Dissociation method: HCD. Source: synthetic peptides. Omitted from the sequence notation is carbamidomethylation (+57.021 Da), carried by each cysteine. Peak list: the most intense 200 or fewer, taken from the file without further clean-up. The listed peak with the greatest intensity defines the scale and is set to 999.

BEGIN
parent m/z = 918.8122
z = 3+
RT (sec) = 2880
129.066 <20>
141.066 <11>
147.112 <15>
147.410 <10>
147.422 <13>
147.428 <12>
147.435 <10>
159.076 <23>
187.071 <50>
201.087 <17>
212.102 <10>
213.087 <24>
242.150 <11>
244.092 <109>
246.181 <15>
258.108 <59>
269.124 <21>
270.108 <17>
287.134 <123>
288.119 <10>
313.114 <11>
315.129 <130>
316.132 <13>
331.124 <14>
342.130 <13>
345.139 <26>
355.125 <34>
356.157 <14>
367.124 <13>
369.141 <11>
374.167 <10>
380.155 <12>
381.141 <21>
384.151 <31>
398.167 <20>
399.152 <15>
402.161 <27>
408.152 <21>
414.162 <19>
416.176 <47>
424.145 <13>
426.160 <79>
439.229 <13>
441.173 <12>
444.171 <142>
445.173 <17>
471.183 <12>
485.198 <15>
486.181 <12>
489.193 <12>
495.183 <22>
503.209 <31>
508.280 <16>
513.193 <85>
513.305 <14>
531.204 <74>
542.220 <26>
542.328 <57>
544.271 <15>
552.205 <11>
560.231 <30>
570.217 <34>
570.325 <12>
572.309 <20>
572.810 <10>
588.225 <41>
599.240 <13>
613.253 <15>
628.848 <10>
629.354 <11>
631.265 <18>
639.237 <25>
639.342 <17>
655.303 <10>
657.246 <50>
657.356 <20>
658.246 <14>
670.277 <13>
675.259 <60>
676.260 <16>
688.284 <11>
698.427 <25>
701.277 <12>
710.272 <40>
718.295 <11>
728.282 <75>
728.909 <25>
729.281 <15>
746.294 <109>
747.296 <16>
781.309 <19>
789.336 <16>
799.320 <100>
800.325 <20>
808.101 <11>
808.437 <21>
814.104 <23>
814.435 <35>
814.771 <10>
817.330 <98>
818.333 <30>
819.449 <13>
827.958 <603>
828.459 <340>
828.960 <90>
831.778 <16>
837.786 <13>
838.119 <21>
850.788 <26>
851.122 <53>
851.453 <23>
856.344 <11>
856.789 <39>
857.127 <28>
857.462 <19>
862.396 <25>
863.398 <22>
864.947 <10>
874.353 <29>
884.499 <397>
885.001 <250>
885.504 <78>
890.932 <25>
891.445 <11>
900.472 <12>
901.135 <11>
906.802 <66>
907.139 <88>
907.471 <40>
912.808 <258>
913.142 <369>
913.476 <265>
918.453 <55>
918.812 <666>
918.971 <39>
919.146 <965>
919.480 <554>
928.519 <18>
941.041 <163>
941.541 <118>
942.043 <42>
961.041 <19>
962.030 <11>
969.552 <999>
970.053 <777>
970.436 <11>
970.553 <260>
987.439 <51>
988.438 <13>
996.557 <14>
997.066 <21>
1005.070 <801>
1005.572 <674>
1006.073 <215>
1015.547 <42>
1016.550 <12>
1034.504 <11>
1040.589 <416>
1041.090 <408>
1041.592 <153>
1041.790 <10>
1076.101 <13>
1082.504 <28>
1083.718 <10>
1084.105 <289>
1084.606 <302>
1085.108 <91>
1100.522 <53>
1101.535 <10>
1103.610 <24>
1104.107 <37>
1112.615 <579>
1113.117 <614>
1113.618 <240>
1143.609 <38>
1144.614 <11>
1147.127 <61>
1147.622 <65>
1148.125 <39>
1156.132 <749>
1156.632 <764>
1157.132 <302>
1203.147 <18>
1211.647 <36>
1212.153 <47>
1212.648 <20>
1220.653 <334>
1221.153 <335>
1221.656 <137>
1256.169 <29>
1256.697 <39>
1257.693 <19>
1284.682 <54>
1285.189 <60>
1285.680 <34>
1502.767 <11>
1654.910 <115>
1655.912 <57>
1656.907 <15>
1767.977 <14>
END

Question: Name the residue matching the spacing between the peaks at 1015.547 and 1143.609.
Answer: With a residue mass of 128.059, glutamine (Q) matches the gap of 128.062.

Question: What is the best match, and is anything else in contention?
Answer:
- GEGAESGSAAGLLPTSILQSTERPAQVK [0.99]

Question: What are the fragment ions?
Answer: 969.552: y18^2+ | 919.146: prec^3+ isotope | 1005.070: y19^2+ | 970.053: y18^2+ isotope | 1156.632: y23^2+ isotope | 1156.132: y23^2+ | 1005.572: y19^2+ isotope | 918.812: prec^3+ | 1113.117: y22^2+ isotope | 827.958: y15^2+ | 1112.615: y22^2+ | 919.480: prec^3+ 2nd isotope | 1040.589: y20^2+ | 1041.090: y20^2+ isotope | 884.499: y16^2+ | 913.142: prec-H2O^3+ isotope | 828.459: y15^2+ isotope | 1221.153: y24^2+ isotope | 1220.653: y24^2+ | 1157.132: y23^2+ 2nd isotope | 1084.606: y21^2+ isotope | 1084.105: y21^2+ | 913.476: prec-H2O^3+ 2nd isotope | 970.553: y18^2+ 2nd isotope | 912.808: prec-H2O^3+ | 885.001: y16^2+ isotope | 1113.618: y22^2+ 2nd isotope | 1006.073: y19^2+ 2nd isotope | 941.041: y17^2+ | 1041.592: y20^2+ 2nd isotope | 444.171: b5 | 1221.656: y24^2+ 2nd isotope | 315.129: b4 | 287.134: a4 | 941.541: y17^2+ isotope | 1654.910: y15 | 244.092: b3 | 746.294: b9 | 799.320: b10-H2O | 817.330: b10 | 1085.108: y21^2+ 2nd isotope | 828.960: y15^2+ 2nd isotope | 513.193: b6-H2O | 426.160: b5-H2O | 885.504: y16^2+ 2nd isotope | 728.282: b9-H2O | 531.204: b6 | 1147.622: y23-H2O^2+ isotope | 1147.127: y23-H2O^2+ | 1285.189: y26^2+ isotope | 675.259: b8 | 258.108: int. EGA | 1655.912: y15 isotope | 542.328: y5 | 1284.682: y26^2+ | 1100.522: b13 | 987.439: b12 | 187.071: b2 | 657.246: b8-H2O | 416.176: a5 | 1212.153: y24-H2O^2+ isotope | 1015.547: y9 | 942.043: y17^2+ 2nd isotope | 588.225: b7 | 1148.125: y23-H2O^2+ 2nd isotope | 856.789: y26^3+ | 1256.697: y11 | 1143.609: y10 | 1104.107: y22-NH3^2+ | 1211.647: y24-H2O^2+ | 1285.680: y26^2+ 2nd isotope | 570.217: b7-H2O | 503.209: a6 | 818.333: b10 isotope | 560.231: a7 | 874.353: b11 | 1256.169: y25^2+ | 1082.504: b13-H2O | 857.127: y26^3+ isotope | 345.139: int. GAES | 698.427: y6 | 728.909: y13^2+ | 1103.610: y22-H2O^2+ | 159.076: a2 | 997.066: y19-NH3^2+ isotope | 838.119: y25^3+ isotope | 129.066: int. GA | 572.309: y10^2+ | 1212.648: y24-H2O^2+ 2nd isotope | 800.325: b10-H2O isotope | 1257.693: y11 isotope | 961.041: y18-NH3^2+ | 857.462: y26^3+ 2nd isotope | 928.519: y8 | 445.173: b5 isotope | 201.087: int. AE | 270.108: int. AES-H2O | 676.260: b8 isotope | 789.336: a10 | 508.280: y9^2+ | 747.296: b9 isotope | 729.281: b9-H2O isotope | 147.112: y1 | 246.181: y2 | 1656.907: y15 2nd isotope | 658.246: b8-H2O isotope | 1767.977: y16 | 996.557: y19-NH3^2+ | 837.786: y25^3+ | 316.132: b4 isotope | 988.438: b12 isotope | 819.449: y15-NH3^2+ | 1016.550: y9 isotope | 856.344: b11-H2O | 718.295: a9 | 242.150: int. LQ | 629.354: y11^2+ isotope | 1144.614: y10 isotope | 572.810: y10^2+ isotope | 288.119: int. AES | 628.848: y11^2+